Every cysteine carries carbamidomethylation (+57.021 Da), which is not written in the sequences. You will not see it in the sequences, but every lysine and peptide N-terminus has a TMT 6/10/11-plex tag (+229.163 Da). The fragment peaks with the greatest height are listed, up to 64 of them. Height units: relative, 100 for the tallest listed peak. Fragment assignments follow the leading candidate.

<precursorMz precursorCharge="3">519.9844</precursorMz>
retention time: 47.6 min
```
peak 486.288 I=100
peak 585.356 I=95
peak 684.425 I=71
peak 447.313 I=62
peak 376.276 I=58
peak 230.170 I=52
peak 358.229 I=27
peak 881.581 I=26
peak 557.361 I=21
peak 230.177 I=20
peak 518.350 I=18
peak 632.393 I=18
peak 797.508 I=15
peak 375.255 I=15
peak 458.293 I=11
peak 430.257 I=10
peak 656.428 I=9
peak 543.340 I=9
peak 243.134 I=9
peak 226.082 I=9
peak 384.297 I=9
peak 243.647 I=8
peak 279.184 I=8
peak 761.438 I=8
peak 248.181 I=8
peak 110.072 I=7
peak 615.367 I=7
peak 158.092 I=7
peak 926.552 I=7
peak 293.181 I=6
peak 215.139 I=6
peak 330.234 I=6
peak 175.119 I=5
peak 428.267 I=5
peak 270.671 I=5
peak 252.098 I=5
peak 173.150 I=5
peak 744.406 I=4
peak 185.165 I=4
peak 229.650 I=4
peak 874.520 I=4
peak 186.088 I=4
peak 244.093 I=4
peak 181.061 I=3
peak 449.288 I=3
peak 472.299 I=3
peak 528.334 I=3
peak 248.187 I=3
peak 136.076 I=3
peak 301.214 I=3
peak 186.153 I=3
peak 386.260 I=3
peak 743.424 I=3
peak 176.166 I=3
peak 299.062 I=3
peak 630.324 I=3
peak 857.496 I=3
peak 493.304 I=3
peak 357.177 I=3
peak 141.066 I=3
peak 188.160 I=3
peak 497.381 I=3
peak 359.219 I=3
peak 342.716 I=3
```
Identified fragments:
376.28	y1 +K
447.31	y2 +A
518.35	y3 +A
632.39	y4 +N
761.44	y5 +E
874.52	y6 +L
358.23	b1 +Q
486.29	b2 +Q
585.36	b3 +V
684.43	b4 +V
797.51	b5 +L
926.55	b6 +E
615.37	y4-NH3
743.42	y5-H2O
744.41	y5-NH3
857.50	y6-NH3
330.23	a1
458.29	a2
557.36	a3
656.43	a4
158.09	NA-CO internal
186.09	NA internal
215.14	LE-CO internal
226.08	EN-H2O internal
243.13	LE internal
244.09	EN internal
357.18	LEN internal
230.17	whole tag
Candidate: QQVVLENAAK
Confidence: 0.99
Calculated mass: 1556.9292 Da; Mass error: +1.4 ppm; Cleavages seen: 9 of 9; Taxon: Homo sapiens; Neutral mass: 1556.931 Da; Residues whose order the peaks leave open: none

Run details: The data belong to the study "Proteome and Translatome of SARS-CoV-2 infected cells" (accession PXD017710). This sample is of Homo sapiens origin. Sample details: run type: fraction series; material: cells; fraction: 4. Protein cleavage by trypsin. Spectra were recorded on Q Exactive HF using HCD fragmentation.